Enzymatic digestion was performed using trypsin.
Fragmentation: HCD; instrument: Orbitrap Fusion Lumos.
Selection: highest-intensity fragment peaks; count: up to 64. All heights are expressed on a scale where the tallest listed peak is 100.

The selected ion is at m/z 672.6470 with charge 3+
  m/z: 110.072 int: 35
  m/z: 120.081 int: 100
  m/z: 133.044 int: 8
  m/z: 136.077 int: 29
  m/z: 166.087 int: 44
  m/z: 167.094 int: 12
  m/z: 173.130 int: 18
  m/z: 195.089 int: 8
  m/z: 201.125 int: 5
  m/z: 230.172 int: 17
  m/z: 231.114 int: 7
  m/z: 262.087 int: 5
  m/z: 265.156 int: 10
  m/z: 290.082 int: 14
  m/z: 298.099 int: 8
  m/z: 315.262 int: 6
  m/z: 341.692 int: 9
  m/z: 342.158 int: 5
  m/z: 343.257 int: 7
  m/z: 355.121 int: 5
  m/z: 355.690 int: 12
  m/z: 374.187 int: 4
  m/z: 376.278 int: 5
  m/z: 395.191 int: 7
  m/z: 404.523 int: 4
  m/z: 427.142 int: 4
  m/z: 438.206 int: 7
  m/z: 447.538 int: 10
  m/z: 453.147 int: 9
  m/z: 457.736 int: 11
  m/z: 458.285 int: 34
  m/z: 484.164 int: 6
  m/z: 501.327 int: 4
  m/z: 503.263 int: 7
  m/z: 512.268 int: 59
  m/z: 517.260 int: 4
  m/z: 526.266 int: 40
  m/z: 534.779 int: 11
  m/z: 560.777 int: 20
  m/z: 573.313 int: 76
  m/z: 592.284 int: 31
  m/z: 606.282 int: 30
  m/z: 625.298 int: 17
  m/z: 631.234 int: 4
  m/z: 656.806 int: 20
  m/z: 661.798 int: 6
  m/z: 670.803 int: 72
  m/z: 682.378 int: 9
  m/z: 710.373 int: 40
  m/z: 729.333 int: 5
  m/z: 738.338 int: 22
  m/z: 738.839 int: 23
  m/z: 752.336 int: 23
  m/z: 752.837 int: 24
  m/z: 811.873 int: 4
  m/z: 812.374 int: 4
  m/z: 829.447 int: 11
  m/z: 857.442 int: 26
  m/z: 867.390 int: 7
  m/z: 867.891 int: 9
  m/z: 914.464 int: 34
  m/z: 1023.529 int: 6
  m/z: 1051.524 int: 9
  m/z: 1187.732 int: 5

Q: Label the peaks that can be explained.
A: y(1) (166.087); y(2) (265.156); b(1) (343.257); b(2) (458.285); b(3) (573.313); b(4) (710.373); b(4)++ (355.690); b(5) (857.442); b(6) (914.464); b(6)++ (457.736); b(7) (1051.524); b(7)++ (526.266); b(8)++ (606.282); b(9)++ (670.803); b(10)++ (752.336); b(7)-H2O++ (517.260); b(9)-H2O++ (661.798); b(12)-H2O++ (867.390); a(1) (315.262); a(4) (682.378); a(5) (829.447); a(7) (1023.529); int GH-CO (167.094); int TV-CO (173.130); int GH (195.089); int TV (201.125); int C[Carbamidomethyl]E-CO (262.087); int C[Carbamidomethyl]E (290.082); int HC[Carbamidomethyl] (298.099); int HFG (342.158); int GHC[Carbamidomethyl] (355.121); int HC[Carbamidomethyl]E (427.142); int C[Carbamidomethyl]EY (453.147); int GHC[Carbamidomethyl]E (484.164); imm. H (110.072); imm. F (120.081); imm. C(cam) (133.044); imm. Y (136.077); cleaved tag (230.172); b(10)++ 13C (752.837); b(12)-H2O++ 13C (867.891)

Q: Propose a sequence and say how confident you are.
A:
#1 [TMT6plex]-IDDHFGHC[Carbamidomethyl]EYFTVF, probability 99%

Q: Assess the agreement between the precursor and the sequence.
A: A theoretical m/z of 672.6435 puts the error at +5.2 ppm.

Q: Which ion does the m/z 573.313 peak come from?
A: m/z 573.313 = b(3); the first 3 residues (IDD), charge 1+.